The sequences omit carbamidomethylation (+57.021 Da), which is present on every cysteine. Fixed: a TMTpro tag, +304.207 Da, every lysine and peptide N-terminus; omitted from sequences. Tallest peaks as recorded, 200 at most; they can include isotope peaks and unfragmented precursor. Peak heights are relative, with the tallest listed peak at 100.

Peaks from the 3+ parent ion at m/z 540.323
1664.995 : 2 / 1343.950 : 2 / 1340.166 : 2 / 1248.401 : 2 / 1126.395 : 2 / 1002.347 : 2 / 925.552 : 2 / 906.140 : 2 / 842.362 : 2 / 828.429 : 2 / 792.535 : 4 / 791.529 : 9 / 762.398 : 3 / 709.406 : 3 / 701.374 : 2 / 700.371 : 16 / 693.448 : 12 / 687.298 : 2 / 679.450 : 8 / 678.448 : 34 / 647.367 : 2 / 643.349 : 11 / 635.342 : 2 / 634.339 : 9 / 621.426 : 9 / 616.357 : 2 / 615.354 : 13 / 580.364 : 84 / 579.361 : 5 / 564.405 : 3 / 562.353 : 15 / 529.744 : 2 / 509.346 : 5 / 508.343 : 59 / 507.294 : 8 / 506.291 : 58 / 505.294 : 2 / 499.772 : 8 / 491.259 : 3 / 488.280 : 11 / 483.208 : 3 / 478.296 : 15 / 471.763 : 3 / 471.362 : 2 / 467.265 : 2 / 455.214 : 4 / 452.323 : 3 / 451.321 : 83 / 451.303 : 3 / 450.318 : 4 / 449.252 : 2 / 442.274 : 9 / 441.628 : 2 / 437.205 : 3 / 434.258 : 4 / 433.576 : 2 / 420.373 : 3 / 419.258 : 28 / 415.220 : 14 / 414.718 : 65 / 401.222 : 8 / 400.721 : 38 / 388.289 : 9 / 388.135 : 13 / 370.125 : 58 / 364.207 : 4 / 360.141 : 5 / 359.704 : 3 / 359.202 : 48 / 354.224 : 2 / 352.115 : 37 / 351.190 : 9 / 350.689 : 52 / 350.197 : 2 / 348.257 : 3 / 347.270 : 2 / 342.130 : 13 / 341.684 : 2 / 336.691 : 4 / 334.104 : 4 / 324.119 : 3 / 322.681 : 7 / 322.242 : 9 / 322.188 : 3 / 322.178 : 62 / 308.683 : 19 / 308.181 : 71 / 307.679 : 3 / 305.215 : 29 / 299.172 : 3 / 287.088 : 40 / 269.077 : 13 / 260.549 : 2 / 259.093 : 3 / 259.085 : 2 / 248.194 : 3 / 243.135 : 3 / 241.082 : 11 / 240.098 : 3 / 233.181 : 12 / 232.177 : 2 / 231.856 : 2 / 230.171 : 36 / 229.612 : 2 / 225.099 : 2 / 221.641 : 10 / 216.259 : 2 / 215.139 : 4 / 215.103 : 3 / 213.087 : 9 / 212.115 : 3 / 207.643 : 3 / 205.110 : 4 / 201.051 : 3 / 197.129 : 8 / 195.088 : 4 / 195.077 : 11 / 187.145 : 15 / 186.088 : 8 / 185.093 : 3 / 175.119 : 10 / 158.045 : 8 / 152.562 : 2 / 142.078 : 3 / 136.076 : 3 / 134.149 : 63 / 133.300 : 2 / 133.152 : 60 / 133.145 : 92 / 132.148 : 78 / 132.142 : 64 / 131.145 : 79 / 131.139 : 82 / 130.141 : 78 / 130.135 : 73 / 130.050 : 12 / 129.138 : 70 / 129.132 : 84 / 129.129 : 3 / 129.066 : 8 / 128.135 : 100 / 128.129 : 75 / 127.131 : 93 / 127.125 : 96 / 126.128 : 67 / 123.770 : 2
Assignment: NSHGQLGLGK
Conf.: 99%
Cleavages seen: 9 of 9 | Protein: Hect domain and RLD 3 (Predicted), isoform CRA_a (Herc3, A6K140) | Protein's organism: Rattus norvegicus | Observed mass: 1617.947 Da | Order not fixed by the main ion series: none
Peak assignments: 126.128: reporter ion | 127.125: reporter ion | 127.131: reporter ion | 128.129: reporter ion | 128.135: reporter ion | 129.129: reporter ion | 129.132: reporter ion | 129.138: reporter ion | 130.135: reporter ion | 130.141: reporter ion | 131.139: reporter ion | 131.145: reporter ion | 132.142: reporter ion | 132.148: reporter ion | 133.145: reporter ion | 133.152: reporter ion | 134.149: reporter ion | 186.088: int(GQ) | 195.088: int(HG) | 225.099: int(SH) | 299.172: int(GQL) | 305.215: intact tag | 322.178: b3++ | 322.681: b3++ iso1 | 341.684: b4-H2O++ | 350.689: b4++ | 351.190: b4++ iso1 | 414.718: b5++ | 415.220: b5++ iso1 | 419.258: b1 | 451.321: y1 | 452.323: y1 iso1 | 478.296: a2 | 488.280: b2-H2O | 491.259: b7-NH3++ | 499.772: b7++ | 506.291: b2 | 507.294: b2 iso1 | 508.343: y2 | 509.346: y2 iso1 | 615.354: a3 | 616.357: a3 iso1 | 621.426: y3 | 643.349: b3 | 678.448: y4 | 679.450: y4 iso1 | 700.371: b4 | 701.374: b4 iso1 | 791.529: y5 | 792.535: y5 iso1 | 828.429: b5

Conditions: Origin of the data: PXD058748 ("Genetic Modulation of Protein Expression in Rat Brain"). Sample source (organism): Rattus norvegicus. Cleaved with trypsin. Recorded with HCD fragmentation (instrument: Orbitrap Fusion).